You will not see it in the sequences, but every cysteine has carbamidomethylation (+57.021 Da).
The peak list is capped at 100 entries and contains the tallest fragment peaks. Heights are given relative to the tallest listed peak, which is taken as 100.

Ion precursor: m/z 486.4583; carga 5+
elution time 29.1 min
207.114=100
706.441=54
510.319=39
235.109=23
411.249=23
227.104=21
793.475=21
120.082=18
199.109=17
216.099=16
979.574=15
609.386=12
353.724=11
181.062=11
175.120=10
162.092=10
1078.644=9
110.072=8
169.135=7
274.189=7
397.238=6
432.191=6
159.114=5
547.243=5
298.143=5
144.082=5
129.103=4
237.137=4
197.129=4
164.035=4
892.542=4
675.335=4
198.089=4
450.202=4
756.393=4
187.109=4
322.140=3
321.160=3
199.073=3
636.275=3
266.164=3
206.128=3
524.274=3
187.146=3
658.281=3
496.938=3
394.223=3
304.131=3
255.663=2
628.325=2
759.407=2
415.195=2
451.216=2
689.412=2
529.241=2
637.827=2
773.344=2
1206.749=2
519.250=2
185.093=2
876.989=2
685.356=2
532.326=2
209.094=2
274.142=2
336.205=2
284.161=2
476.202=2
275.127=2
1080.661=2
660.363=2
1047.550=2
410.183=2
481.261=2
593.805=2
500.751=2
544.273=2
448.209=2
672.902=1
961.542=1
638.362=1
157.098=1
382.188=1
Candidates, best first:
* SFSQPEAGGSHHKVSVSPVVHVR | 99%
Theoretical neutral mass: 2427.2407 Da
Precursor error: +5.9 ppm
Bond coverage: 15 of 22
Protein match: Heterogeneous nuclear ribonucleoprotein L-like (HNRNPLL, Q8WVV9)
Residues: 59-81
Order not shown by the fragments: S1-F2, P5-E6, A7-H12
Matched peaks: immonium H = 110.07 | immonium F = 120.08 | internal SP-28 = 157.10 | internal VS-28 = 159.11 | internal PV-28 = 169.14 | y1 = 175.12 | internal SP = 185.09 | internal VS = 187.11 | internal PV = 197.13 | internal SQ-18 = 198.09 | internal PE-28 = 199.11 | y3(2+) = 206.13 | a2 = 207.11 | internal PE-18 = 209.09 | internal SQ = 216.10 | internal PE = 227.10 | b2 = 235.11 | internal VH = 237.14 | y4(2+) = 255.66 | internal HK = 266.16 | internal SVS = 274.14 | y2 = 274.19 | internal HH = 275.13 | internal VSP = 284.16 | internal PEA = 298.14 | b3-18 = 304.13 | b3 = 322.14 | internal VVH = 336.21 | y6(2+) = 353.72 | y3-17 = 394.22 | y7(2+) = 397.24 | y3 = 411.25 | b4-18 = 432.19 | b4 = 450.20 | y4 = 510.32 | b5-18 = 529.24 | internal PVVHV = 532.33 | y5 = 609.39 | b6-18 = 658.28 | y19(3+) = 660.36 | y6-17 = 689.41 | y6 = 706.44 | y7 = 793.48 | y17(2+) = 876.99 | y8 = 892.54 | y9 = 979.57 | y10 = 1078.64 | y11 = 1206.75

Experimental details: Sample from Homo sapiens. enzyme=trypsin. For these spectra the fragmentation method was HCD.